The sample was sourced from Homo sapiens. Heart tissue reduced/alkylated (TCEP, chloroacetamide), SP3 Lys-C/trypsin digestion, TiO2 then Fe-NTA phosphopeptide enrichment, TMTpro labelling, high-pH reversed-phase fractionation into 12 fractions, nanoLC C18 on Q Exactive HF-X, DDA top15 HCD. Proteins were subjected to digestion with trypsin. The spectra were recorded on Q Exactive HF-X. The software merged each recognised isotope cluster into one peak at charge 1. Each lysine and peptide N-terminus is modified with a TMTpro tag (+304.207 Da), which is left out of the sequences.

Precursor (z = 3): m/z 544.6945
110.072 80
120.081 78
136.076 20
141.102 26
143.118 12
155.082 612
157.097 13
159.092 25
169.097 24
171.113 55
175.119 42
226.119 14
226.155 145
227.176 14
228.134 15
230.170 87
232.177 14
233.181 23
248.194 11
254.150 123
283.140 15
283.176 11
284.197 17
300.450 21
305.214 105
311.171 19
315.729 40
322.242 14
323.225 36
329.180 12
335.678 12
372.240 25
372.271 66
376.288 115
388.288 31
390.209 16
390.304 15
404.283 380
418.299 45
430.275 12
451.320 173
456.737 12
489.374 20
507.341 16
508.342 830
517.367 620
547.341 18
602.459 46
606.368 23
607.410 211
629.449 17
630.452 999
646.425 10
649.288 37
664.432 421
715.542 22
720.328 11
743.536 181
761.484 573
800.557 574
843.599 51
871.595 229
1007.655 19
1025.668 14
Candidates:
1. VLLLGAPGVGK (prob. 99%)
Formula: C64[13C]14H136N14[15N]4O18; Share of listed intensity explained: 86%; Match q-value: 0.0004; Protein match: GTP-binding protein RAD (RRAD, P55042); Location: 94-104; Observed mass: 1631.062 Da; Order not fixed by the main ion series: none
Peak identities:
110.072 80 n/a
120.081 78 n/a
136.076 20 n/a
141.102 26 int. AP-CO
143.118 12 int. LG-CO
155.082 612 int. PG
157.097 13 int. GV
159.092 25 n/a
169.097 24 int. AP
171.113 55 int. LG
175.119 42 n/a
226.119 14 int. GAP
226.155 145 n/a
227.176 14 int. LL
228.134 15 n/a
230.170 87 n/a
232.177 14 n/a
233.181 23 n/a
248.194 11 n/a
254.150 123 int. PGV
283.140 15 int. GAPG
283.176 11 n/a
284.197 17 int. LLG
300.450 21 n/a
305.214 105 cleaved tag
311.171 19 int. PGVG
315.729 40 n/a
322.242 14 n/a
323.225 36 n/a
329.180 12 n/a
335.678 12 n/a
372.240 25 n/a
372.271 66 n/a
376.288 115 a1
388.288 31 n/a
390.209 16 n/a
390.304 15 n/a
404.283 380 b1
418.299 45 n/a
430.275 12 n/a
451.320 173 y1
456.737 12 n/a
489.374 20 a2
507.341 16 n/a
508.342 830 y2
517.367 620 b2
547.341 18 n/a
602.459 46 a3
606.368 23 n/a
607.410 211 y3
629.449 17 n/a
630.452 999 b3
646.425 10 y4-H2O
649.288 37 n/a
664.432 421 y4
715.542 22 a4
720.328 11 n/a
743.536 181 b4
761.484 573 y5
800.557 574 b5
843.599 51 a6
871.595 229 b6
1007.655 19 b8-H2O
1025.668 14 b8